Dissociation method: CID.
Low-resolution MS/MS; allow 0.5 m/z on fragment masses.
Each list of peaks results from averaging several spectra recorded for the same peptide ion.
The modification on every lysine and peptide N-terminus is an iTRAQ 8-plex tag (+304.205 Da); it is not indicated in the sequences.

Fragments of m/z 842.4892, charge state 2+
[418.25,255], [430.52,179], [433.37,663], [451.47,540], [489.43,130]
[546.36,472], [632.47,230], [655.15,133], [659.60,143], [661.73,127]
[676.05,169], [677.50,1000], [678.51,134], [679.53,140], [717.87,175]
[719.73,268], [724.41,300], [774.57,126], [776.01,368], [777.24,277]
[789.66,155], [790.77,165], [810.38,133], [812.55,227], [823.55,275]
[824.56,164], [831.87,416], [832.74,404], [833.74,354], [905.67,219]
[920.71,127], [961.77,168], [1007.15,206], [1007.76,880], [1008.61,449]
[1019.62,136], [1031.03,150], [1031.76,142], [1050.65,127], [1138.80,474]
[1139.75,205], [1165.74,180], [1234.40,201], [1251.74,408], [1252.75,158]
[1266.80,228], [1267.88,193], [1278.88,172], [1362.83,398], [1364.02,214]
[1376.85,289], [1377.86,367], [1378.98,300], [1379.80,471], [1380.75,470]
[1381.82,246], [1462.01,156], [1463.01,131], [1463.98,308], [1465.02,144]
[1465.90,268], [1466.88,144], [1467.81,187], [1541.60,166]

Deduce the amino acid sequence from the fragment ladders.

The precursor at m/z 842.4892 with charge 2+ has a neutral mass of 1682.964 Da.

The y-ion series, read from the C-terminus, with a start of 19.018 (water plus a proton):
y1 451.47: +432.45 = K(+304.21)
y3 724.41: +272.94 = a gap consistent with S + W
y4 823.55: +99.14 = V
y6 1007.76: +184.21 = a gap consistent with A + L/I, or P + S
y7 1138.80: +131.04 = M
y8 1251.74: +112.94 = L/I
Last y ion to whole peptide (MH+): 432.23 = Q with the terminal +304.21

The b series is read from the N-terminus and starts from a proton (1.007):
b1 433.37: +432.36 = Q with the terminal +304.21
b2 546.36: +112.99 = L/I
b3 677.50: +131.14 = M
b4 774.57: +97.07 = P

The complement of y 823.55 lies 86.86 from b 774.57: S

Putting the steps together: QLMPSV<272.94>K. This is not a full sequence. L is written for L/I.

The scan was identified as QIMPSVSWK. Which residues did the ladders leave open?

Gap 272.94 -> SW (273.111)
The whole peptide comes to 1682.964 Da, against 1682.964 measured.

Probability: 99%
Fragment ions: {"677.50": "b3", "1007.76": "y6", "433.37": "b1", "451.47": "y1", "1138.80": "y7", "546.36": "b2", "1008.61": "y6 isotope", "1251.74": "y8", "724.41": "y3", "823.55": "y4", "1139.75": "y7 isotope", "824.56": "y4 isotope", "1252.75": "y8 isotope", "659.60": "b3-H2O", "678.51": "b3 isotope", "774.57": "b4"}